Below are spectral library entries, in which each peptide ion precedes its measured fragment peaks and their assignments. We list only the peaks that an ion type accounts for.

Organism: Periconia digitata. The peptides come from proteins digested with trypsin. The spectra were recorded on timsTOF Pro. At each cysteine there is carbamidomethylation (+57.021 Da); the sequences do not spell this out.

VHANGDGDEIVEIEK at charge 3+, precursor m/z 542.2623
#1 [389.238, 0.12] y3
#2 [471.239, 0.09] int EIVE
#3 [479.230, 0.06] b5
#4 [500.269, 0.07] y4-H2O
#5 [518.277, 0.12] y4
#6 [594.259, 0.07] b6
#7 [617.344, 0.88] y5
#8 [651.277, 0.08] b7
#9 [730.430, 0.33] y6
#10 [766.309, 0.39] b8
#11 [841.476, 0.09] y7-H2O
#12 [859.475, 0.24] y7
#13 [877.350, 0.16] b9-H2O
#14 [895.351, 1.00] b9
#15 [1008.429, 0.07] b10
#16 [1013.508, 0.05] y9-H2O
Probability: 99%

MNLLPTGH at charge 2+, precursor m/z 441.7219
#1 [229.063, 0.04] b2-NH3
#2 [246.088, 0.07] b2
#3 [314.145, 0.16] y3
#4 [359.166, 0.11] b3
#5 [393.182, 0.06] y4-H2O
#6 [411.193, 1.00] y4
#7 [506.275, 0.03] y5-H2O
#8 [524.277, 0.49] y5
#9 [569.316, 0.03] b5
#10 [637.360, 0.53] y6
#11 [751.406, 0.47] y7
Probability: 99%

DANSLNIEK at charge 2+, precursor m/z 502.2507
#1 [276.154, 0.03] y2
#2 [370.130, 0.03] b4-H2O
#3 [389.239, 0.04] y3
#4 [436.226, 0.03] y8-NH3^2+
#5 [483.215, 0.03] b5-H2O
#6 [493.247, 0.03] prec-H2O^2+
#7 [493.744, 0.08] prec-NH3^2+
#8 [616.361, 0.36] y5
#9 [703.392, 0.80] y6
#10 [799.424, 0.14] y7-H2O
#11 [800.409, 0.40] y7-NH3
#12 [817.435, 1.00] y7
#13 [871.454, 0.06] y8-NH3
#14 [888.473, 0.05] y8
Probability: 99%